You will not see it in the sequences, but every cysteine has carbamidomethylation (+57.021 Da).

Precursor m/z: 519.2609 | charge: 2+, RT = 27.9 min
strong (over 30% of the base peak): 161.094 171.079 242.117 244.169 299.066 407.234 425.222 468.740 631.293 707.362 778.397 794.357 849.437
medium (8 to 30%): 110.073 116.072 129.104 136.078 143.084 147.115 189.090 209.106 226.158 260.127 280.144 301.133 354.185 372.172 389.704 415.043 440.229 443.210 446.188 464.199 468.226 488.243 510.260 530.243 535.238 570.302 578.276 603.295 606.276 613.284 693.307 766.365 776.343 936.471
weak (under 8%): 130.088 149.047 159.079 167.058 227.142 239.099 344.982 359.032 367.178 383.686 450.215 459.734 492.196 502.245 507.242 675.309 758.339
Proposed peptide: TSAAHYYPK
How sure: 99%
Modified residues: none
Calculated mass: 1036.4978 Da
Matched intensity: 82%
Species: Homo sapiens
Fragment assignments: 244.169 [y(2)] | 468.740 [y(8)^2] | 849.437 [y(7)] | 161.094 [a(2)] | 778.397 [y(6)] | 794.357 [b(7)] | 631.293 [b(6)] | 242.117 [b(3)-H2O] | 707.362 [y(5)] | 171.079 [b(2)-H2O] | 425.222 [y(7)^2] | 407.234 [y(3)] | 570.302 [y(4)] | 189.090 [b(2)] | 354.185 [y(5)^2] | 147.115 [y(1)] | 226.158 [y(2)-H2O] | 129.104 [y(1)-H2O] | 464.199 [internal HYY] | 443.210 [internal AAHY] | 936.471 [y(8)] | 389.704 [y(6)^2] | 110.073 [imm H] | 260.127 [b(3)] | 372.172 [internal AHY] | 468.226 [b(5)] | 143.084 [internal AA] | 280.144 [internal AAH] | 301.133 [internal HY] | 440.229 [a(5)] | 776.343 [b(7)-H2O] | 535.238 [internal AHYY] | 603.295 [a(6)] | 766.365 [a(7)] | 209.106 [internal AH] | 613.284 [b(6)-H2O] | 510.260 [precursor-H2O^2] | 136.078 [imm Y] | 367.178 [internal SAAH] | 130.088 [y(1)-NH3] | 159.079 [internal SA] | 459.734 [y(8)-H2O^2] | 450.215 [b(5)-H2O] | 227.142 [y(2)-NH3]

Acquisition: This one is from Homo sapiens. Fragmentation: HCD.